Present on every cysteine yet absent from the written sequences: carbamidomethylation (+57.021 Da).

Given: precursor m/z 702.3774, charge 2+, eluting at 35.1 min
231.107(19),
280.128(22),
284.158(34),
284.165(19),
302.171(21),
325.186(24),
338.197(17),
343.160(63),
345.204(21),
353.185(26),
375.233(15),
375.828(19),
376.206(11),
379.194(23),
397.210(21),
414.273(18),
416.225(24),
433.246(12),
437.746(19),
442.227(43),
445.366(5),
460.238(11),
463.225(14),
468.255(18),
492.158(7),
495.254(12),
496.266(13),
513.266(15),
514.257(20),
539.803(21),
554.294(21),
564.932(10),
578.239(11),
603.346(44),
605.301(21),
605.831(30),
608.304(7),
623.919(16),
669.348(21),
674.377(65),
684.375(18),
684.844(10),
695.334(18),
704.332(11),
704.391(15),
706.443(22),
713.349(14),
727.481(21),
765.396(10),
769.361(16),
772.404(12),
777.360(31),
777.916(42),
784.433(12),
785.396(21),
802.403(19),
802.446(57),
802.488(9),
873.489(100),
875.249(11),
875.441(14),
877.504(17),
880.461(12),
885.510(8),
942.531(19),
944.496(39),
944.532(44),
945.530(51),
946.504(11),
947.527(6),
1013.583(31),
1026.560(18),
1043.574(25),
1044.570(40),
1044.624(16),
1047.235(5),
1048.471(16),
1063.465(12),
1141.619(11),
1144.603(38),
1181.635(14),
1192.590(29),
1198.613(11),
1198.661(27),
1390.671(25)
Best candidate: ASTTVAAQALDSIR, 0.99
Mods: none | Calculated monoisotopic mass: 1402.7416 Da | Precursor error: -1.0 ppm | Explained intensity: 34% | Bonds covered: 7 of 13 | Source protein: DNA mismatch repair protein MutL (mutL, B8H173) | Residues: 342-355 | Species: Caulobacter vibrioides | Neutral mass: 1402.740 Da
Marked peaks:
375.233	y3+
603.346	y5+
674.377	y6+
802.446	y7+
873.489	y8+
944.532	y9+
1043.574	y10+
460.238	b5+
784.433	y7-H2O+
1026.560	y10-NH3+
343.160	b4-H2O+
442.227	b5-H2O+
513.266	b6-H2O+
713.349	b8-NH3+
284.158	TTV-H2O internal
302.171	TTV internal
945.530	y9+ 13C

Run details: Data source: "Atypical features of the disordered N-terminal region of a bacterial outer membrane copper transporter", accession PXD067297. Sampled organism(s): Caulobacter vibrioides NA1000. The sample: strain: NA1000; medium: PYE. Proteolytic enzyme: trypsin. Which instrument? timsTOF Pro.